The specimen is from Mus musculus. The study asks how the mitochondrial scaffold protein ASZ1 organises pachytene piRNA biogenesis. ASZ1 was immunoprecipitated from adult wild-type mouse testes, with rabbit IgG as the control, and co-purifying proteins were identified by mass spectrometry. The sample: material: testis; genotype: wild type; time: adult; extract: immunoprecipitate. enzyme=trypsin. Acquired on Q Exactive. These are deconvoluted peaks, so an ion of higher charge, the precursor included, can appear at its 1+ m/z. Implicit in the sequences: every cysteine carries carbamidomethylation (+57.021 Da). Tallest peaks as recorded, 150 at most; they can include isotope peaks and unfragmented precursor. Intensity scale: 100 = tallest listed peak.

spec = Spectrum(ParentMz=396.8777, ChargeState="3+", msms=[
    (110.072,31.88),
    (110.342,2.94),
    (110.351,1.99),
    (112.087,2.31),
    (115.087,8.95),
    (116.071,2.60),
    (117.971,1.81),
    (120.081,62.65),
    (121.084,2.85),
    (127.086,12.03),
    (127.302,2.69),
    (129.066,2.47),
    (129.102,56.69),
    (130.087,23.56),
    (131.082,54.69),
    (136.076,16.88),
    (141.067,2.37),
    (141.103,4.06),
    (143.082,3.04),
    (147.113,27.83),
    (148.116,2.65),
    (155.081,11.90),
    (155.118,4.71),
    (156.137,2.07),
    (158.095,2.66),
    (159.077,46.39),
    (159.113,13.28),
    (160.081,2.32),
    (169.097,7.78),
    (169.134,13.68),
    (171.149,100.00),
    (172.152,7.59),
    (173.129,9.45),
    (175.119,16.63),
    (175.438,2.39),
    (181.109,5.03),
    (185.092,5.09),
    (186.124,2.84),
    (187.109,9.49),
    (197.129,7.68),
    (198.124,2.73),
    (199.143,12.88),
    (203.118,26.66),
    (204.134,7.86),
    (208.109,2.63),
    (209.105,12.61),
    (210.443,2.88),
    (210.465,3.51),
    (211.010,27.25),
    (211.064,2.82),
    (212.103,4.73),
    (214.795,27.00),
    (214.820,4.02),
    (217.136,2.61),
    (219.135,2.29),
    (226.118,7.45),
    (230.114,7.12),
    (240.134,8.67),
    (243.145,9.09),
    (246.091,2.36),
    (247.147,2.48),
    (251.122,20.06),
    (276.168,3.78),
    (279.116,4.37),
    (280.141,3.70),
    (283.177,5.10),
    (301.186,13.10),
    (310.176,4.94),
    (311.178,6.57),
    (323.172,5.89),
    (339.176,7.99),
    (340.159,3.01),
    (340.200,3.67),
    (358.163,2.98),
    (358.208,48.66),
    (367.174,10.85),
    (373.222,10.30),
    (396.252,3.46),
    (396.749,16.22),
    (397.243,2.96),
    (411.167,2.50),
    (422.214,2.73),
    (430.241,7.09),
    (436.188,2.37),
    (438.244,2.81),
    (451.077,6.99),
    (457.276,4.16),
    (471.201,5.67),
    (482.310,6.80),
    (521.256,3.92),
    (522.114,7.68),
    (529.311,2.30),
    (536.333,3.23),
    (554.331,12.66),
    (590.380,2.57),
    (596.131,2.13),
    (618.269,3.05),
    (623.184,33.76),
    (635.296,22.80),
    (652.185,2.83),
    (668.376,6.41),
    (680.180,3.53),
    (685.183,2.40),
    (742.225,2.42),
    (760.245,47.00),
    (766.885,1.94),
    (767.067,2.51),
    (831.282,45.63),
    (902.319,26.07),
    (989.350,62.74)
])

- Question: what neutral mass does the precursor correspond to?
  The neutral mass is 1187.611 Da, from (m/z − 1.00728) × 3.

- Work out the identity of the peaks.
  y1 at 147.113, y2 at 204.134, y3 at 301.186, y4 at 358.208, y5 at 457.276, y6 at 554.331, y7 at 668.376, b2 at 279.116, b4 at 521.256, b5 at 635.296, y1-H2O at 129.102, y1-NH3 at 130.087, y2-H2O at 186.124, y2-NH3 at 187.109, y3-H2O at 283.177, y4-H2O at 340.200, b5-NH3 at 618.269, b6-NH3 2+ at 358.163, a2 at 251.122, GPG internal at 212.103, imm. F at 120.081, imm. F 13C at 121.084, y1 13C at 148.116

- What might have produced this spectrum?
  1) FMNKNPVGPGK, 99%

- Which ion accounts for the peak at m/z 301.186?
  The peak at m/z 301.186 is the ion y3, which here means the last 3 residues (PGK), charge 1+.

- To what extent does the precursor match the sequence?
  Against the calculated m/z of 396.8780, the error is -0.7 ppm.

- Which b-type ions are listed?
  b2, b4 and b5.